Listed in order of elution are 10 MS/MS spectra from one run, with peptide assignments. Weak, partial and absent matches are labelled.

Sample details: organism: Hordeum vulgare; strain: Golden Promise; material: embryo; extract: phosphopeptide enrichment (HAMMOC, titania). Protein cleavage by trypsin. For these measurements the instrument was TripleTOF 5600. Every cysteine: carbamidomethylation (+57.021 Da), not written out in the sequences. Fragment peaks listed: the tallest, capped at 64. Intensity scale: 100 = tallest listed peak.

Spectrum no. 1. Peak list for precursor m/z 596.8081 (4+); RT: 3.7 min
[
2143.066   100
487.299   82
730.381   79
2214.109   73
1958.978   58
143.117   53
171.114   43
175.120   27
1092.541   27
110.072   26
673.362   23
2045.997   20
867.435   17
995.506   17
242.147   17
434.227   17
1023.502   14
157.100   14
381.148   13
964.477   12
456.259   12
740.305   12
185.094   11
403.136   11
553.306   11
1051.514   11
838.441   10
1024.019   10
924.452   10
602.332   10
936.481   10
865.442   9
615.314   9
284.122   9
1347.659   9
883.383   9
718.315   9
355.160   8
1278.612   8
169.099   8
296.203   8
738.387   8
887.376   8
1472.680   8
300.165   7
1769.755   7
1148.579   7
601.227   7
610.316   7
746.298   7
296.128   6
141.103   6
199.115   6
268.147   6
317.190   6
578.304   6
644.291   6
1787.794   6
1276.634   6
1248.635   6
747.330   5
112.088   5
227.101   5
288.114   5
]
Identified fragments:
- y1, 175.120
- y3, 317.190
- y5, 487.299
- y6, 602.332
- y7, 673.362
- y8, 730.381
- y9, 867.435
- y9²⁺, 434.227
- y10, 924.452
- y11, 995.506
- y14, 1278.612
- y17²⁺, 838.441
- y18³⁺, 578.304
- y20, 1958.978
- y21, 2045.997
- y21²⁺, 1023.502
- y22, 2143.066
- y23, 2214.109
- b2, 171.114
- b3, 242.147
- y3-NH3, 300.165
- y24-NH3²⁺, 1148.579
- a2, 143.117
- int AP-CO, 141.103
- int AP, 169.099
- int PS, 185.094
- int PE, 227.101
- int PEG, 284.122
- int PGEA, 355.160
- int EGLR, 456.259
- int PEGLR, 553.306
- imm H, 110.072
- imm R-NH3, 112.088
Candidates, best first:
1. AVAPSPEGLRQPGEAGHGADGLAAR	99%
Modified residues: none; Calculated mass: 2383.1993 Da; Precursor error: +1.7 ppm; Matched intensity: 75%; Neutral mass: 2383.203 Da

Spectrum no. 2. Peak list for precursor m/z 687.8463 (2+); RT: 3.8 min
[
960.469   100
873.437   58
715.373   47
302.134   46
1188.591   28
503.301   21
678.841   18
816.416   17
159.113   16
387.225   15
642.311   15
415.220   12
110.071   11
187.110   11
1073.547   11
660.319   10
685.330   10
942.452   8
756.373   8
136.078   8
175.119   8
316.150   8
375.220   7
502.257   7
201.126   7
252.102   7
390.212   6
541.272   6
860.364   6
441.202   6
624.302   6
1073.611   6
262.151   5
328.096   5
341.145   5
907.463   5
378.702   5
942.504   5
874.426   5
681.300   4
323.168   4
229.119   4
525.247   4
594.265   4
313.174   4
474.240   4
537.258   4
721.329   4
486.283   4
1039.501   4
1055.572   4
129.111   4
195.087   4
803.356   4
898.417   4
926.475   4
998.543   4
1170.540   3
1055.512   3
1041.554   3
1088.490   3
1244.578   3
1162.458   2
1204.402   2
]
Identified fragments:
- y1, 175.119
- y2, 262.151
- y4, 503.301
- y6, 715.373
- y7, 816.416
- y8, 873.437
- y9, 960.469
- y10, 1073.547
- y11, 1188.591
- b2, 187.110
- b3, 302.134
- b4, 415.220
- b5, 502.257
- b7, 660.319
- y9-H2O, 942.452
- b6-H2O, 541.272
- b7-H2O, 642.311
- a2, 159.113
- a4, 387.225
- precursor-H2O²⁺, 678.841
- int IS, 201.126
- int DI, 229.119
- int DIS, 316.150
- int PDQ, 341.145
Candidates, best first:
1. SVDISGTPDQISR	99%
Modified residues: none; Calculated mass: 1373.6787 Da; Precursor error: -0.5 ppm; Matched intensity: 72%; Neutral mass: 1373.678 Da

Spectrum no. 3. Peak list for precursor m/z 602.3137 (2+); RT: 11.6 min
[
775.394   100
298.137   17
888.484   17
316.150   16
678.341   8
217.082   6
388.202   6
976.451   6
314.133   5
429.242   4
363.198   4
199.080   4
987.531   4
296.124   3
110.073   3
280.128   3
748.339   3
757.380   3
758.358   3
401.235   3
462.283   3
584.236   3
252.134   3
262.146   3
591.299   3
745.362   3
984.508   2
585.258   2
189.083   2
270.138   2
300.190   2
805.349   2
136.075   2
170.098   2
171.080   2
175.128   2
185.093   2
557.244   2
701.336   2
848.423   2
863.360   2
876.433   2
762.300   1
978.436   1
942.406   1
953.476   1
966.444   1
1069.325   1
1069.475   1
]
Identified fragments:
- y2, 262.146
- y3, 363.198
- y5, 591.299
- y6, 678.341
- y7, 775.394
- y7²⁺, 388.202
- y8, 888.484
- y9, 987.531
- b2, 217.082
- b3, 316.150
- b4, 429.242
- y7-H2O, 757.380
- y7-NH3, 758.358
- b3-H2O, 298.137
- int PS, 185.093
- int PSE-H2O, 296.124
- int SVL, 300.190
- int PSE, 314.133
Candidates, best first:
1. ESVLPSEVTSR	99%
Modified residues: none; Calculated mass: 1202.6143 Da; Precursor error: -1.2 ppm; Matched intensity: 75%; Neutral mass: 1202.613 Da

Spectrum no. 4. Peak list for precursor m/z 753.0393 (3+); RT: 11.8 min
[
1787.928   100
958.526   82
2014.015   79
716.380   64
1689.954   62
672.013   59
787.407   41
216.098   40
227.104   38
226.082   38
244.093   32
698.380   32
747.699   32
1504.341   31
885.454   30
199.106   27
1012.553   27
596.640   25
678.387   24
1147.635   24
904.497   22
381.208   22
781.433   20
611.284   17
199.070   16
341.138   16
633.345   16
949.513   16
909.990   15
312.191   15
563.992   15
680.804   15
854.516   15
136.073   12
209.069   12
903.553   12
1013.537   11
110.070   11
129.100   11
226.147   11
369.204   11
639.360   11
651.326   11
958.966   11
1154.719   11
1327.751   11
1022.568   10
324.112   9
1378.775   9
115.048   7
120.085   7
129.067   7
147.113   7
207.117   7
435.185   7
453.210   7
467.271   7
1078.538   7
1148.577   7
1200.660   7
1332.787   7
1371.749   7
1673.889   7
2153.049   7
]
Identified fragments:
- y1, 147.113
- y3, 381.208
- y6, 716.380
- y7, 787.407
- y9, 1012.553
- y15, 1787.928
- y17, 2014.015
- y17³⁺, 672.013
- b2, 244.093
- b9, 1078.538
- y15-H3PO4, 1689.954
- y15-H2O²⁺, 885.454
- y16-H3PO4²⁺, 909.990
- y17-H3PO4²⁺, 958.526
- b2-H2O, 226.082
- a2, 216.098
- int PT, 199.106
- int EP, 227.104
- imm H, 110.070
Candidates, best first:
1. NEPEPEIIRS[Phospho]PKAPTHSFK	99%
Modified residues: phosphorylation on S10; Calculated mass: 2256.0940 Da; Precursor error: +0.9 ppm; Matched intensity: 56%; Neutral mass: 2256.096 Da

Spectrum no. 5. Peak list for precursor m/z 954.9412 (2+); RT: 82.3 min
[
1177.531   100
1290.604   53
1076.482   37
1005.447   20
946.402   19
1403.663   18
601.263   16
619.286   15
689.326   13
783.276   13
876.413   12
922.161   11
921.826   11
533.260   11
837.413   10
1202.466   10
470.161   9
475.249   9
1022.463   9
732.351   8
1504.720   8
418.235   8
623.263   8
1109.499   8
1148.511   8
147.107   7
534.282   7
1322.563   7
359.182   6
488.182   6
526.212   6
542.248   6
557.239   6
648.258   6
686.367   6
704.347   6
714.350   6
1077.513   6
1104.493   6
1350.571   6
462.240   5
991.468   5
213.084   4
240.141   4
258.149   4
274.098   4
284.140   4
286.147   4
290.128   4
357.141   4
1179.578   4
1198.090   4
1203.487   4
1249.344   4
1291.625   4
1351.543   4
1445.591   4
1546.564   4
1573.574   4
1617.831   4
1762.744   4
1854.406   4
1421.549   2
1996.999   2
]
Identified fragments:
- y4, 418.235
- y5, 533.260
- y9, 1005.447
- y10, 1076.482
- y11, 1177.531
- y12, 1290.604
- y13, 1403.663
- y14, 1504.720
- b3, 274.098
- b6, 619.286
- b7, 732.351
- b11, 1148.511
- b17, 1762.744
- y2-H2O, 258.149
- b5-H2O, 488.182
- b6-H2O, 601.263
- b7-H2O, 714.350
Candidates, best first:
1. ESGMTLITAEDLDDAAEK	99%
Modified residues: none; Calculated mass: 1907.8670 Da; Precursor error: +0.4 ppm; Matched intensity: 52%; Neutral mass: 1907.868 Da

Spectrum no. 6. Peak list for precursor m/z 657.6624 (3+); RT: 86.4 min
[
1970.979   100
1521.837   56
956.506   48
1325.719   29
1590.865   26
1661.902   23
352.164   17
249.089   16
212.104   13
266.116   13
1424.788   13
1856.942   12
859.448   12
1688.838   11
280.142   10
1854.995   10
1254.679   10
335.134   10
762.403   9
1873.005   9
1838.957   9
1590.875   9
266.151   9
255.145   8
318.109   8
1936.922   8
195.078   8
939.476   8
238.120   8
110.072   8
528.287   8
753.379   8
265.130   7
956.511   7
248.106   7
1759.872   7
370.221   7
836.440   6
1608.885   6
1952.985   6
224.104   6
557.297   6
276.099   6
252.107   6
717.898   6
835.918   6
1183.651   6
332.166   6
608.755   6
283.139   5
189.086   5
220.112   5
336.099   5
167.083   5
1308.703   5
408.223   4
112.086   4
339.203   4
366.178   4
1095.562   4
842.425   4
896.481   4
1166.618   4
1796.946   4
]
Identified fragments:
- y4, 528.287
- y6, 762.403
- y7, 859.448
- y8, 956.506
- y10, 1183.651
- y11, 1254.679
- y12, 1325.719
- y13, 1424.788
- y14, 1521.837
- y15, 1688.838
- y16, 1759.872
- y17, 1856.942
- b2, 212.104
- b3, 283.139
- y7-NH3, 842.425
- y8-NH3, 939.476
- y10-NH3, 1166.618
- y12-NH3, 1308.703
- y15-H3PO4, 1590.865
- y15-H2O²⁺, 835.918
- y16-H3PO4, 1661.902
- b2-NH3, 195.078
- b3-H2O, 265.130
- b3-NH3, 266.116
- b4-H3PO4, 352.164
- a3, 255.145
- precursor, 1970.979
- int PVAA, 339.203
- int AAAR, 370.221
- imm H, 110.072
- imm R-NH3, 112.086
Candidates, best first:
1. NPAS[Phospho]PVAAARPPPHQQPR	99%
Modified residues: phosphorylation on S4; Calculated mass: 1969.9636 Da; Precursor error: +0.9 ppm; Matched intensity: 68%; Neutral mass: 1969.965 Da

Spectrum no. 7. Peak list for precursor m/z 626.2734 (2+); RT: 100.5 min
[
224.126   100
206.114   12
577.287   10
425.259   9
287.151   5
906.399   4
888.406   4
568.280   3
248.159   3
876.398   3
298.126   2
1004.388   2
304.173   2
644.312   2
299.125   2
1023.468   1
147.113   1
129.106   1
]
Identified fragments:
- y1, 147.113
- y2, 248.159
- b2, 304.173
- b8, 1004.388
- b2-NH3, 287.151
- b6-H3PO4, 644.312
- b8-H3PO4, 906.399
- precursor-H3PO4²⁺, 577.287
Candidates, best first:
1. FRPSSS[Phospho]FDTK	30%
2. FRPS[Phospho]SSFDTK	30%
3. FRPSS[Phospho]SFDTK	25%
The site of the modification is ambiguous.
Neutral mass: 1250.532 Da

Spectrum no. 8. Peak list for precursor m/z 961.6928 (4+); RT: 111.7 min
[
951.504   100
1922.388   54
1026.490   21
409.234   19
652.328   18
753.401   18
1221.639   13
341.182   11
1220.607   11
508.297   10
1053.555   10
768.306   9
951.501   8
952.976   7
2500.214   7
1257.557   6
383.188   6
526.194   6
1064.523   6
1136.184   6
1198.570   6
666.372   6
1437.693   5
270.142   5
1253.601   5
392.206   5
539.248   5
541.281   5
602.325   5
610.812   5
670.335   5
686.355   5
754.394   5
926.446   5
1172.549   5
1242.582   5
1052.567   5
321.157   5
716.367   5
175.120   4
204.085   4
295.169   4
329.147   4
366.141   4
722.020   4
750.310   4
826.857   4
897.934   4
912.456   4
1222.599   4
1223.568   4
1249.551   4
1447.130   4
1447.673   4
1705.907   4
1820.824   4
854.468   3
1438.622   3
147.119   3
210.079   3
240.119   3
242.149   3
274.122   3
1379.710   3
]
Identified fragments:
- y1, 175.120
- y3, 409.234
- y4, 508.297
- y6, 666.372
- y7, 753.401
- y9, 951.501
- y10, 1052.567
- y12²⁺, 610.812
- y14, 1437.693
- b5, 526.194
- b7, 768.306
- b29²⁺, 1447.130
- y3-NH3, 392.206
- y23-H2O²⁺, 1198.570
- y24-NH3²⁺, 1242.582
- b4-H3PO4, 341.182
- b7-H3PO4, 670.335
- b7-H2O, 750.310
- b29-NH3²⁺, 1438.622
- precursor²⁺, 1922.388
Candidates, best first:
1. ASS[Phospho]LSELGFDAGGASSGFFRPVADGCPATPTSSAVPHR	35%
2. AS[Phospho]SLSELGFDAGGASSGFFRPVADGCPATPTSSAVPHR	35%
3. ASSLS[Phospho]ELGFDAGGASSGFFRPVADGCPATPTSSAVPHR	15%
The site of the modification is ambiguous.
Neutral mass: 3842.742 Da

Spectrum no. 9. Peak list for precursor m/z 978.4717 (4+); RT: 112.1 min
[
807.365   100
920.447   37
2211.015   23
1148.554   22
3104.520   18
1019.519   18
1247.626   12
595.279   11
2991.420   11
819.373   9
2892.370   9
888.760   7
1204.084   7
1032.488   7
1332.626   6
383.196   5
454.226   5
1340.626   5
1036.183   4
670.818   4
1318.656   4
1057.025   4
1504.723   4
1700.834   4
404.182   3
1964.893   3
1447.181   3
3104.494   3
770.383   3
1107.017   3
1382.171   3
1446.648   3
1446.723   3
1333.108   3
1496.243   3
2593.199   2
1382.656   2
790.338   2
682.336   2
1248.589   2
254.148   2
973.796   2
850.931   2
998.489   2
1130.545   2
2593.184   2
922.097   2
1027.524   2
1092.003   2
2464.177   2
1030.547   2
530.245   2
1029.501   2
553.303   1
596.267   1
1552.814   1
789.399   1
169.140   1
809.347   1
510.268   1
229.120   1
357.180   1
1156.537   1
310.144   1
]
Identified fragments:
- y5, 595.279
- y7, 807.365
- y7²⁺, 404.182
- y8, 920.447
- y9, 1019.519
- y9²⁺, 510.268
- y10, 1148.554
- y11, 1247.626
- y12, 1318.656
- y14, 1504.723
- y16, 1700.834
- y16²⁺, 850.931
- b12, 1340.626
- b12²⁺, 670.818
- b15²⁺, 819.373
- b18, 1964.893
- b19²⁺, 1032.488
- b20, 2211.015
- b22²⁺, 1204.084
- b23, 2464.177
- b24, 2593.199
- b25²⁺, 1332.626
- b25³⁺, 888.760
- b26²⁺, 1382.171
- b27, 2892.370
- b28, 2991.420
- b28²⁺, 1496.243
- b29, 3104.520
- y7-NH3, 790.338
- y10-H2O, 1130.545
- y19-H2O²⁺, 1029.501
- b10-H3PO4, 1030.547
- b15-H3PO4²⁺, 770.383
- b20-H3PO4²⁺, 1057.025
- int EV, 229.120
- int VGEA, 357.180
- int PVGE, 383.196
- int PVGEAV, 553.303
Candidates, best first:
1. RQPAPAPSRS[Phospho]PDPAEPTEVFPVGEAVEVLPDEGAYR	70%
2. RQPAPAPS[Phospho]RSPDPAEPTEVFPVGEAVEVLPDEGAYR	15%
The site of the modification is ambiguous.
Neutral mass: 3909.858 Da

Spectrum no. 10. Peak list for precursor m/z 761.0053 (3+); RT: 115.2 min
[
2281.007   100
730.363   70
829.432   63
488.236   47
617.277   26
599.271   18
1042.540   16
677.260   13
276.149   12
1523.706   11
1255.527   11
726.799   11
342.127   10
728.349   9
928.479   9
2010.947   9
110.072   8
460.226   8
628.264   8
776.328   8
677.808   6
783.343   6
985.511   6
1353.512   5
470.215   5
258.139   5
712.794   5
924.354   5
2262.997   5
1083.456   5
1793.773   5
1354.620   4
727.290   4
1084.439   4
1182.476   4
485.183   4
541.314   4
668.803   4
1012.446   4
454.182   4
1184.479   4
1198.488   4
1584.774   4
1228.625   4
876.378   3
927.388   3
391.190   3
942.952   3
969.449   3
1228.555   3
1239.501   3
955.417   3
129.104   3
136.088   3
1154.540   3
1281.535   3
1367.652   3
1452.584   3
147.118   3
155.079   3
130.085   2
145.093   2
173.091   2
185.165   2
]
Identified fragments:
- y4, 488.236
- y5, 617.277
- y6, 730.363
- y7, 829.432
- y9, 985.511
- y10, 1042.540
- y12, 1228.625
- y15, 1584.774
- y18²⁺, 942.952
- b2, 173.091
- b9, 924.354
- b14, 1353.512
- b14²⁺, 677.260
- b15, 1452.584
- b15²⁺, 726.799
- b16²⁺, 776.328
- b18, 1793.773
- y1-H2O, 129.104
- y1-NH3, 130.085
- y5-H2O, 599.271
- y11-NH3, 1154.540
- y20-H3PO4, 2010.947
- b2-H2O, 155.079
- b10-H3PO4, 955.417
- b11-H3PO4, 1012.446
- b13-H3PO4, 1198.488
- b14-H3PO4, 1255.527
- b14-H3PO4²⁺, 628.264
- b15-H3PO4, 1354.620
- b15-H3PO4²⁺, 677.808
- precursor-H3PO4³⁺, 728.349
- precursor, 2281.007
- int EPD, 342.127
Candidates, best first:
1. ATGS[Phospho]GNERAEGEGGVVIEPDEK	90%
2. AT[Phospho]GSGNERAEGEGGVVIEPDEK	10%
The site of the modification is ambiguous.
Modified residues: phosphorylation on S4; Calculated mass: 2279.9907 Da; Precursor error: +1.5 ppm; Matched intensity: 76%; Neutral mass: 2279.994 Da